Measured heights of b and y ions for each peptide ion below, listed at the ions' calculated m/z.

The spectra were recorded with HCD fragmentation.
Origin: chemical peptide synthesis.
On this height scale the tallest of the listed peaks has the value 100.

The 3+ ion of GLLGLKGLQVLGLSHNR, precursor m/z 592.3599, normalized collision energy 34
```text
[171.113 17.8] = b2
[175.119 9.2] = y1
[213.614 1.7] = y3++
[257.130 4.7] = y4++
[284.197 6.3] = b3
[289.162 5.7] = y2
[313.672 5.7] = y5++
[341.218 6.0] = b4
[342.183 11.8] = y6++
[398.725 12.0] = y7++
[426.221 9.1] = y3
[440.784 6.4] = b9++
[448.259 1.8] = y8++
[454.302 4.1] = b5
[490.319 2.7] = b10++
[513.253 31.6] = y4
[582.397 4.8] = b6
[626.337 13.5] = y5
[639.419 5.4] = b7
[661.389 11.7] = y12++
[683.358 100.0] = y6
[717.931 2.8] = y13++
[746.441 8.8] = y14++
[752.503 11.5] = b8
[796.442 43.0] = y7
[880.561 29.5] = b9
[895.511 13.5] = y8
[979.630 20.9] = b10
[1023.569 5.0] = y9
[1092.714 1.0] = b11
[1136.653 0.9] = y10
[1149.735 3.7] = b12
[1193.675 6.0] = y11
```

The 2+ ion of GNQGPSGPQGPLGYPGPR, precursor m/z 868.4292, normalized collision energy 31
```text
[172.072 7.8] = b2
[175.119 8.1] = y1
[272.172 5.9] = y2
[329.193 7.8] = y3
[357.152 10.3] = b4
[426.246 100.0] = y4
[569.804 21.8] = y11++
[589.309 18.8] = y5
[598.315 6.4] = y12++
[646.331 34.5] = y6
[690.357 35.5] = y14++
[718.868 18.6] = y15++
[823.369 5.7] = b9
[856.468 45.6] = y8
[913.489 88.4] = y9
[1041.548 11.5] = y10
[1138.600 74.7] = y11
[1195.622 44.6] = y12
[1282.654 22.8] = y13
[1379.707 32.3] = y14
[1436.728 25.4] = y15
```

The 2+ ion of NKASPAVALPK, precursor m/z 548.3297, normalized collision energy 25
```text
[147.113 1.7] = y1
[243.145 59.2] = b2
[244.166 68.0] = y2
[285.156 0.2] = b6++
[314.182 43.0] = b3
[334.690 1.3] = b7++
[348.226 0.6] = y7++
[357.250 6.8] = y3
[370.208 4.7] = b8++
[391.742 0.3] = y8++
[401.214 29.2] = b4
[426.751 1.9] = b9++
[427.261 0.4] = y9++
[428.287 5.7] = y4
[475.277 0.7] = b10++
[491.308 26.2] = y10++
[498.267 1.1] = b5
[527.355 1.6] = y5
[569.304 0.8] = b6
[598.392 1.3] = y6
[668.373 3.1] = b7
[695.445 36.4] = y7
[739.410 5.6] = b8
[782.477 57.8] = y8
[852.494 26.8] = b9
[853.514 100.0] = y9
[949.547 0.2] = b10
[981.609 0.2] = y10
```

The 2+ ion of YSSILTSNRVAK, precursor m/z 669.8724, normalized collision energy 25
```text
[147.113 17.1] = y1
[218.150 16.9] = y2
[251.103 15.1] = b2
[317.218 2.4] = y3
[338.135 16.6] = b3
[388.225 2.2] = y7++
[444.767 9.7] = y8++
[451.219 13.7] = b4
[473.319 4.0] = y4
[501.309 13.1] = y9++
[511.767 7.9] = b9++
[544.825 55.5] = y10++
[561.301 3.6] = b10++
[564.303 8.3] = b5
[587.362 11.1] = y5
[588.341 30.1] = y11++
[596.820 7.5] = b11++
[665.350 3.0] = b6
[674.394 40.7] = y6
[775.442 100.0] = y7
[888.526 81.0] = y8
[1001.610 13.9] = y9
[1022.527 4.9] = b9
[1088.642 18.9] = y10
[1121.595 15.4] = b10
[1175.674 3.6] = y11
[1192.632 23.7] = b11
```

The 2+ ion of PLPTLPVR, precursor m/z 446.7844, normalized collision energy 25
```text
[175.119 0.8] = y1
[211.144 28.3] = b2
[242.666 0.2] = y4++
[308.197 0.2] = b3
[341.716 82.1] = y6++
[371.240 5.2] = y3
[398.258 4.4] = y7++
[409.245 0.2] = b4
[484.324 4.7] = y4
[522.329 0.2] = b5
[585.372 6.0] = y5
[682.425 100.0] = y6
[795.509 2.3] = y7
```

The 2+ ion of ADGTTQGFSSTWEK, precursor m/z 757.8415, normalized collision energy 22
```text
[147.113 36.0] = y1
[187.071 7.7] = b2
[244.093 6.7] = b3
[276.155 25.4] = y2
[345.140 23.4] = b4
[462.235 24.6] = y3
[563.282 15.9] = y4
[574.247 29.0] = b6
[585.775 9.2] = y10++
[631.268 8.9] = b7
[650.314 20.4] = y5
[664.810 24.0] = y12++
[722.323 16.2] = y13++
[737.346 68.9] = y6
[778.337 17.0] = b8
[865.369 7.1] = b9
[884.415 24.8] = y7
[941.436 100.0] = y8
[1053.448 15.6] = b11
[1069.495 33.3] = y9
[1170.543 39.5] = y10
[1368.570 11.3] = b13
```

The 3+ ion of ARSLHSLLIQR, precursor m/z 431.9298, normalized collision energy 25
```text
[158.092 3.2] = b3++
[175.119 14.9] = y1
[265.176 3.4] = y4++
[283.164 81.2] = b5++
[303.178 11.8] = y2
[315.178 2.4] = b3
[326.680 91.6] = b6++
[383.222 46.0] = b7++
[416.262 66.4] = y3
[428.262 30.6] = b4
[433.764 6.8] = y7++
[439.764 24.1] = b8++
[496.306 6.0] = b9++
[529.346 100.0] = y4
[560.335 2.5] = b10++
[565.320 33.1] = b5
[642.430 41.1] = y5
[652.353 13.0] = b6
[729.462 58.2] = y6
[765.437 4.7] = b7
[878.521 2.4] = b8
[991.605 2.2] = b9
```

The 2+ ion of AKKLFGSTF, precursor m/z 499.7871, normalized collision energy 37
```text
[166.086 100.0] = y1
[200.139 16.2] = b2
[267.134 34.8] = y2
[328.234 7.4] = b3
[417.248 3.6] = b8++
[441.318 11.9] = b4
[558.256 6.2] = y5
[588.387 7.5] = b5
[645.408 7.5] = b6
[732.440 8.1] = b7
[799.435 19.2] = y7
[833.488 7.0] = b8
```